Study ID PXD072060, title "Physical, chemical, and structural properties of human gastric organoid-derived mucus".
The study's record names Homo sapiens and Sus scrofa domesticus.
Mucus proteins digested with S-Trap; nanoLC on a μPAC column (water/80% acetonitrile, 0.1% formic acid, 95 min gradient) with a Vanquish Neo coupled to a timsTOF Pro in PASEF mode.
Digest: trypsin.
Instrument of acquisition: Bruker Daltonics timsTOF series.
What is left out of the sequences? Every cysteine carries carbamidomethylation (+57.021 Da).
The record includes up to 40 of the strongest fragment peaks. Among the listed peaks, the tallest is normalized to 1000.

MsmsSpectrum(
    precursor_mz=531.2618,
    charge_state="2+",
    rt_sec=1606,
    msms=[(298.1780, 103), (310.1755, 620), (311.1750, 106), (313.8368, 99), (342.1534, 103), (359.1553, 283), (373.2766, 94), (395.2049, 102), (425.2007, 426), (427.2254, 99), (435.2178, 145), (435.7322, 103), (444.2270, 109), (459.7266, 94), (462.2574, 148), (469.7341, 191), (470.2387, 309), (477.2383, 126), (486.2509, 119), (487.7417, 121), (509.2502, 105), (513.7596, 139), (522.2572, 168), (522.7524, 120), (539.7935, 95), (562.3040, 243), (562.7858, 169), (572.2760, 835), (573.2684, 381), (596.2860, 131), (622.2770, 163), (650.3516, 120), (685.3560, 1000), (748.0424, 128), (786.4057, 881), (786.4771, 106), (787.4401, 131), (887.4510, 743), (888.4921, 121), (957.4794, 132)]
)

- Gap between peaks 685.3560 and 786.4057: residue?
  For a gap of 101.0497, the match is threonine (T), with residue mass 101.0477.

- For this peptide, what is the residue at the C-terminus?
  Lysine, written K.

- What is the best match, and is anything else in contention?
  SSTTIFDYK
Confidence: 99%

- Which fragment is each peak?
  y(5) = 685.36; y(6) = 786.41; y(4) = 572.28; y(7) = 887.45; y(2) = 310.18; y(3) = 425.20; b(4)-H2O = 359.16; parent-H2O++ = 522.26; y(7)-H2O++ = 435.22; y(8)++ = 487.74; parent-NH3++ = 522.75; y(7)++ = 444.23